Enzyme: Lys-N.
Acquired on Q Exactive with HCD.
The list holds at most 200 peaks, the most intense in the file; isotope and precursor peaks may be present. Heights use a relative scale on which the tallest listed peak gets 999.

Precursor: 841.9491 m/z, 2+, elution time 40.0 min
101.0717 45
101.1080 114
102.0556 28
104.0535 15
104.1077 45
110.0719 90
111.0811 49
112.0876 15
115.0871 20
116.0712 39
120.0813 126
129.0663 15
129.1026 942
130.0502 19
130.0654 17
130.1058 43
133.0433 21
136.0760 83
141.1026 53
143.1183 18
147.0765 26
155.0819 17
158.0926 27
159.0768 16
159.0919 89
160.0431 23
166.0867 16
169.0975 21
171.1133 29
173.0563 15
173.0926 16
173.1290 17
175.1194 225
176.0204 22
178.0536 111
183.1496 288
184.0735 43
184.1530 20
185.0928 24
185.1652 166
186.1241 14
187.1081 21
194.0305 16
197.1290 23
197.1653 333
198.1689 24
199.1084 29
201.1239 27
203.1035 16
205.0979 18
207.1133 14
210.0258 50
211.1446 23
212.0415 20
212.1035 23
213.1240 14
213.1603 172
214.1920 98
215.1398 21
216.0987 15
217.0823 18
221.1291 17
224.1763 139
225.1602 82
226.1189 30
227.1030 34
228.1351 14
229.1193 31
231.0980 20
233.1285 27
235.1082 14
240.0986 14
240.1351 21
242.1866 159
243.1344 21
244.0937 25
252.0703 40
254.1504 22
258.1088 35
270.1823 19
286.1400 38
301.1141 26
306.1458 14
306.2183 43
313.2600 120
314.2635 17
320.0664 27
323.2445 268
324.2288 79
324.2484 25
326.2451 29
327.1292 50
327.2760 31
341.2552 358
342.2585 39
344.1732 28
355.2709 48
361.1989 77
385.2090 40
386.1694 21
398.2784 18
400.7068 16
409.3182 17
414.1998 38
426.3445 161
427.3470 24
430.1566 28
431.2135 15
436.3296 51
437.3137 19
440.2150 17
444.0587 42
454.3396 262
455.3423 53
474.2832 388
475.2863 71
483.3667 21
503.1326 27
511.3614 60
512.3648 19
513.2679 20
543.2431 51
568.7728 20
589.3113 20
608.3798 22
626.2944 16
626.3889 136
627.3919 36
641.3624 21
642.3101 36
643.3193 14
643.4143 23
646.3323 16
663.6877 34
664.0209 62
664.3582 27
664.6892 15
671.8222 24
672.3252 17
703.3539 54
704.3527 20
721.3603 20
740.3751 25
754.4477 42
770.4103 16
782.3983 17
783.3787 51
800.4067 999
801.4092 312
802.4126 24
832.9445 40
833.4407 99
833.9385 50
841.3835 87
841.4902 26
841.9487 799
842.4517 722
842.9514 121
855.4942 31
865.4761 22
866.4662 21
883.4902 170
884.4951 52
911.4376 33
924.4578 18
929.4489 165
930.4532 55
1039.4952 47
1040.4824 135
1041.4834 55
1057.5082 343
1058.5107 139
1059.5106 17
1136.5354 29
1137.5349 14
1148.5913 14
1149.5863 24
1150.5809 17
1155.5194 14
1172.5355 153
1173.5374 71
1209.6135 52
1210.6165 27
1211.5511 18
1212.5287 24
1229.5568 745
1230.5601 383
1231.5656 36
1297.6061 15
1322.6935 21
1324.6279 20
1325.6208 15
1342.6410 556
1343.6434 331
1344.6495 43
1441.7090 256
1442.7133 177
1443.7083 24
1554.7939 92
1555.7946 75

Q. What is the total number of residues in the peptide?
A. 15 residues long.

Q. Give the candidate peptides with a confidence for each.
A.
* KLVLGDQEPGGDLWR [0.99]

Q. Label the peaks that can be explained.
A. 101.07 [imm Q] | 101.11 [a1] | 102.06 [imm E] | 112.09 [imm R-NH3] | 143.12 [LG-CO internal] | 155.08 [PG internal] | 158.09 [y1-NH3] | 159.09 [imm W] | 171.11 [LG internal] | 173.06 [GD internal] | 175.12 [y1] | 185.17 [LV-CO internal] | 199.11 [EP-CO internal] | 201.12 [DL-CO internal] | 212.10 [PGG internal] | 213.16 [LV internal] | 214.19 [a2] | 216.10 [DQ-CO internal] | 224.18 [b2-H2O] | 225.16 [b2-NH3] | 227.10 [EP internal] | 229.12 [DL internal] | 240.10 [QE-H2O internal] | 242.19 [b2] | 244.09 [DQ internal] | 258.11 [QE internal] | 270.18 [VLG internal] | 286.14 [LGD internal] | 301.11 [GDQ internal] | 313.26 [a3] | 314.26 [a3 13C] | 323.24 [b3-H2O] | 324.23 [b3-NH3] | 324.25 [b3-H2O 13C] | 326.25 [LVL internal] | 327.13 [PGGD internal] | 341.26 [b3] | 342.26 [b3 13C] | 344.17 [y2-NH3] | 361.20 [y2] | 385.21 [VLGD internal] | 400.71 [y7++] | 414.20 [LGDQ internal] | 426.34 [a4] | 427.35 [a4 13C] | 430.16 [GDQE internal] | 436.33 [b4-H2O] | 437.31 [b4-NH3] | 440.22 [PGGDL internal] | 454.34 [b4] | 455.34 [b4 13C] | 474.28 [y3] | 475.29 [y3 13C] | 483.37 [a5] | 511.36 [b5] | 512.36 [b5 13C] | 589.31 [y4] | 608.38 [b6-H2O] | 626.29 [PGGDLW internal] | 626.39 [b6] | 627.39 [b6 13C] | 646.33 [y5] | 671.82 [y12++] | 672.33 [y12++ 13C] | 703.35 [y6] | 704.35 [y6 13C] | 721.36 [y13++] | 754.45 [b7] | 782.40 [y7-H2O] | 783.38 [y7-NH3] | 800.41 [y7] | 801.41 [y7 13C] | 802.41 [y7 13C2] | 832.94 [parent-H2O++] | 833.44 [parent-NH3++] | 833.94 [parent-NH3++ 13C] | 841.95 [parent++] | 842.45 [parent++ 13C] | 842.95 [parent++ 13C2] | 855.49 [a8] | 865.48 [b8-H2O] | 866.47 [b8-NH3] | 883.49 [b8] | 884.50 [b8 13C] | 911.44 [y8-H2O] | 929.45 [y8] | 930.45 [y8 13C] | 1039.50 [y9-H2O] | 1040.48 [y9-NH3] | 1041.48 [y9-NH3 13C] | 1057.51 [y9] | 1058.51 [y9 13C] | 1059.51 [y9 13C2] | 1155.52 [y10-NH3] | 1172.54 [y10] | 1173.54 [y10 13C] | 1209.61 [b12] | 1210.62 [b12 13C] | 1211.55 [y11-H2O] | 1212.53 [y11-NH3] | 1229.56 [y11] | 1230.56 [y11 13C] | 1231.57 [y11 13C2] | 1322.69 [b13] | 1324.63 [y12-H2O] | 1325.62 [y12-H2O 13C] | 1342.64 [y12] | 1343.64 [y12 13C] | 1344.65 [y12 13C2] | 1441.71 [y13] | 1442.71 [y13 13C] | 1443.71 [y13 13C2] | 1554.79 [y14] | 1555.79 [y14 13C]

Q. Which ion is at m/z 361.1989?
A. Identity of m/z 361.1989: y2 - the last 2 residues (WR), charge 1+.